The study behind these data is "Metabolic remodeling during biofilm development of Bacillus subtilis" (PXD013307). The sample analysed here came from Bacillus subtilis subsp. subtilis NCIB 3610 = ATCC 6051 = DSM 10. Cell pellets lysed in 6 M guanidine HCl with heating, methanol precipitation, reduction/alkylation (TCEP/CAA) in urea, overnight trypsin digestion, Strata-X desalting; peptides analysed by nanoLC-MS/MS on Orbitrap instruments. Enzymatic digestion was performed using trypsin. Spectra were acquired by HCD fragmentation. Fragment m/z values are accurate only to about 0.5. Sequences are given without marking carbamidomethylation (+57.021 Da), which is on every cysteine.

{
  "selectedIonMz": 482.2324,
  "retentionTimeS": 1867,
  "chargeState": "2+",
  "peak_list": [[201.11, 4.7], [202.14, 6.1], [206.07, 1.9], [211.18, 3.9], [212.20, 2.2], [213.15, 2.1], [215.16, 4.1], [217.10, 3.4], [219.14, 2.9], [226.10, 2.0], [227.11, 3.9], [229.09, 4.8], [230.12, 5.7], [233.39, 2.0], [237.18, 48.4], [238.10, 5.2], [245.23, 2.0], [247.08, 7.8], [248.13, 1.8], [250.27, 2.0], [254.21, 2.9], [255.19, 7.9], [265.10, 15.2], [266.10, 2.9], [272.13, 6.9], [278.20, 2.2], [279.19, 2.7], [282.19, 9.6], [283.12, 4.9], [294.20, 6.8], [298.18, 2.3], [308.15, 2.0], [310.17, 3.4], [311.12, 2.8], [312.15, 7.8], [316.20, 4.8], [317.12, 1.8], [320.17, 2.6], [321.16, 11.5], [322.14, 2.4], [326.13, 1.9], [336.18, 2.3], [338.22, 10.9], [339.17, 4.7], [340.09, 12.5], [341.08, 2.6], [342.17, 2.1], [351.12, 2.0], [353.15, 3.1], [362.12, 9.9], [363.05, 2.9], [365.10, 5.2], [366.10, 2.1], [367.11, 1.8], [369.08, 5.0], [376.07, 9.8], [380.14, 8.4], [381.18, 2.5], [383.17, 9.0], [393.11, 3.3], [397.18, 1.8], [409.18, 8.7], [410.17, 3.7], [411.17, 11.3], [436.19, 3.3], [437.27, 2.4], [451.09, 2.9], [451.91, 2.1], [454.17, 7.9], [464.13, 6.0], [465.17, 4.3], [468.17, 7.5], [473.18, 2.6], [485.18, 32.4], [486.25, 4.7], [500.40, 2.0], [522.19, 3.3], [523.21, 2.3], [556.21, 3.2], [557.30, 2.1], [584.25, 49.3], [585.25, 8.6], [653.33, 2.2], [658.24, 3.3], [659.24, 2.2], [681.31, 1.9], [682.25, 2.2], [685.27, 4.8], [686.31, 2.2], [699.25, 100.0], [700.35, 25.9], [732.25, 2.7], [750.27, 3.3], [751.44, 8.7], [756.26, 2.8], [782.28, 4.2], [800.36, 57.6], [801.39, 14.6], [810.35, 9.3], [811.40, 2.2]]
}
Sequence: YTDVFYR
Match probability: 99%
Molecular formula: C46H62N10O13
Monoisotopic mass: 962.4498 Da
Mass error: +0.5 ppm
Intensity explained: 57%
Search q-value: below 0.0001
Protein: Putative teichuronic acid biosynthesis glycosyltransferase TuaH (tuaH, O32267)
Protein positions: 82-88
Neutral mass: 962.450 Da
Residues the ladder does not order: Y6-R7
Ions assigned: 237.18 a(2); 247.08 b(2)-H2O; 265.10 b(2); 320.17 y(2)-H2O; 321.16 y(2)-NH3; 338.22 y(2); 362.12 b(3)-H2O; 363.05 b(3)-H2O isotope; 380.14 b(3); 381.18 b(3) isotope; 468.17 y(3)-NH3; 485.18 y(3); 486.25 y(3) isotope; 584.25 y(4); 585.25 y(4) isotope; 681.31 y(5)-H2O; 682.25 y(5)-NH3; 699.25 y(5); 700.35 y(5) isotope; 800.36 y(6); 801.39 y(6) isotope